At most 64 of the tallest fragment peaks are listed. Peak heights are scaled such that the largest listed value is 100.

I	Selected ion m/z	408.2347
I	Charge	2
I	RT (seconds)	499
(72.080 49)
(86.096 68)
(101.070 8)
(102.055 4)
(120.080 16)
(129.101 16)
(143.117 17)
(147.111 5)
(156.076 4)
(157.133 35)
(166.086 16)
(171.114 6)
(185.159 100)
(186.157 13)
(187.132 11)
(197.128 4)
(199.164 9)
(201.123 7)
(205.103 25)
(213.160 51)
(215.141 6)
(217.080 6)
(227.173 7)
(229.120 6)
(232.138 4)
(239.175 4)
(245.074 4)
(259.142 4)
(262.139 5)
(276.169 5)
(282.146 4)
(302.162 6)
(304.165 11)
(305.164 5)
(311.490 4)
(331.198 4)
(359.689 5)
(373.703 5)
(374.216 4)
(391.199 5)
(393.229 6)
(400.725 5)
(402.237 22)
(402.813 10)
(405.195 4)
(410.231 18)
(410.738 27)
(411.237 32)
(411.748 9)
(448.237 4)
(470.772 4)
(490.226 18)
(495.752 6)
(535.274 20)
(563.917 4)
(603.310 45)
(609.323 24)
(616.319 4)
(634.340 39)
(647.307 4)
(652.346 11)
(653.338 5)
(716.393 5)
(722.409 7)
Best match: VLLMPDK
Estimated probability: 0.80
Also possible: VLIEEGR (0.15)
Observed mass: 814.455 Da
Explained peaks for the first candidate: 147.111 is y1; 262.139 is y2; 490.226 is y4; 603.310 is y5; 302.162 is y5 2+; 716.393 is y6; 213.160 is b2; 129.101 is y1-H2O; 185.159 is a2; 72.080 is immonium V; 86.096 is immonium L/I

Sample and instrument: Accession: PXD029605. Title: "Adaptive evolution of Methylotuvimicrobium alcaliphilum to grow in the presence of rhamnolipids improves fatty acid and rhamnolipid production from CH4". The biological source of the sample is Methylotuvimicrobium alcaliphilum 20Z. Sample details: material: cells; medium: Pi medium with methane. The protease used was trypsin. The experiment used 6550 iFunnel Q-TOF LC/MS as its mass spectrometer.